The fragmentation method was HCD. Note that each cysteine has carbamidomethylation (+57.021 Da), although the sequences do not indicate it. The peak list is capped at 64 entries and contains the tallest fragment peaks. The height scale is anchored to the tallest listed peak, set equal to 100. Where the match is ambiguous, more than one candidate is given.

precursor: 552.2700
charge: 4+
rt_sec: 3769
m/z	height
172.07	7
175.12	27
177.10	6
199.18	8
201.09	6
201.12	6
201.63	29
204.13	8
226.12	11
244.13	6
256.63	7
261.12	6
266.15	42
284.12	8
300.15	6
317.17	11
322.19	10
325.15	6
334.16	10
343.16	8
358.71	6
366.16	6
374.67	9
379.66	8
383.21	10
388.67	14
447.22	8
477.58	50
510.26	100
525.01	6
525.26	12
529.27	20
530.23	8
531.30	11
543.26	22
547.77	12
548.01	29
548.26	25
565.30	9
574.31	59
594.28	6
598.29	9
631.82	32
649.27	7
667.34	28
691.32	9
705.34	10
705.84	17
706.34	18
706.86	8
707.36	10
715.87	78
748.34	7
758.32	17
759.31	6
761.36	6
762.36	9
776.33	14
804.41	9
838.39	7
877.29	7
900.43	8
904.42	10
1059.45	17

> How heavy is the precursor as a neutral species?
2205.051 Da. Working: subtract the proton mass 1.00728 from the m/z, then multiply by 4.

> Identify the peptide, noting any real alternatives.
KREDCSPADKPYIDEARR
Assignment confidence: confident

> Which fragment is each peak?
510.26 [y8^2+] | 715.87 [y12^2+] | 574.31 [y9^2+] | 477.58 [y12^3+] | 266.15 [y4^2+] | 631.82 [y10^2+] | 548.01 [precursor-17^4+] | 201.63 [y3^2+] | 667.34 [y11^2+] | 175.12 [y1] | 548.26 [precursor-17^4+ isotope] | 529.27 [b4] | 758.32 [b6-18] | 1059.45 [b9] | 388.67 [b6^2+] | 776.33 [b6] | 547.77 [precursor-18^4+] | 531.30 [y4] | 707.36 [y12-17^2+] | 383.21 [y9^3+] | 565.30 [y9-18^2+] | 284.12 [int PAD] | 379.66 [b6-18^2+] | 530.23 [b9^2+] | 706.86 [y12-18^2+] | 748.34 [a6] | 256.63 [b4-17^2+] | 838.39 [b14^2+] | 201.09 [int EA] | 244.13 [int DK] | 594.28 [b10^2+] | 759.31 [b6-17] | 261.12 [int PY]

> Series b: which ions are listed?
b4, b6, b9, b10 and b14.

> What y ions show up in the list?
y1, y3, y4, y8, y9, y10, y11 and y12.